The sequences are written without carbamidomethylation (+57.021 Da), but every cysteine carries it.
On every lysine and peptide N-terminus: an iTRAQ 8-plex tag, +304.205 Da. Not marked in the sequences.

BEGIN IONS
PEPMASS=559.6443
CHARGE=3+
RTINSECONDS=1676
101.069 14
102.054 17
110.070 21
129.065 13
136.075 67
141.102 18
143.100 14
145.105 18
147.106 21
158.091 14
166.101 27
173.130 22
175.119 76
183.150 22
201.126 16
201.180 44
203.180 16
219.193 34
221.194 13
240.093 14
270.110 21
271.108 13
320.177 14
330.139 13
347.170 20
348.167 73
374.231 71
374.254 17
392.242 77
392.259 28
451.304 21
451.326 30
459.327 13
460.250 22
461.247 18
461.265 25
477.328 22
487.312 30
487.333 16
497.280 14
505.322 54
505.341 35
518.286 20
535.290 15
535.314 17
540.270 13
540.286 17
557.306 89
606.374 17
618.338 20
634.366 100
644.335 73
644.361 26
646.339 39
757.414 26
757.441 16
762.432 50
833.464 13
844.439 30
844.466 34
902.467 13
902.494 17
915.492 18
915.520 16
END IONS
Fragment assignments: 175.119 -> y1 +R; 347.170 -> y3 +GD; 460.250 -> y4 +L; 557.306 -> y5 +P; 644.335 -> y6 +S; 757.414 -> y7 +L; 844.466 -> y8 +S; 915.492 -> y9 +A; 392.242 -> b1 +S; 505.322 -> b2 +L; 634.366 -> b3 +E; 762.432 -> b4 +Q; 833.464 -> b5 +A; 158.091 -> y1-NH3; 330.139 -> y3-NH3; 540.270 -> y5-NH3; 487.312 -> b2-H2O; 902.494 -> b6-H2O; 477.328 -> a2; 606.374 -> a3; 101.069 -> imm. Q; 102.054 -> imm. E
Putative peptide: SLEQASLSPLGDR [0.99]
Formula: C64[13C]7H121N20[15N]O25
Intensity explained: 44%
Backbone bonds with an ion: 11 of 12
Protein: PH domain-containing protein (IPCEF1, A0ABI7XFH3)
Residues: 321-333
Taxon: Felis catus
Measured neutral mass: 1675.911 Da
Order not shown by the fragments: G11-D12

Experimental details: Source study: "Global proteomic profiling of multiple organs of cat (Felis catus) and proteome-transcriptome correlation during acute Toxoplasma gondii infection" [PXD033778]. The sample was prepared from Felis catus. Sample conditions: time: 7 days post-infection. The protease used was trypsin. Spectra were acquired on TripleTOF 5600.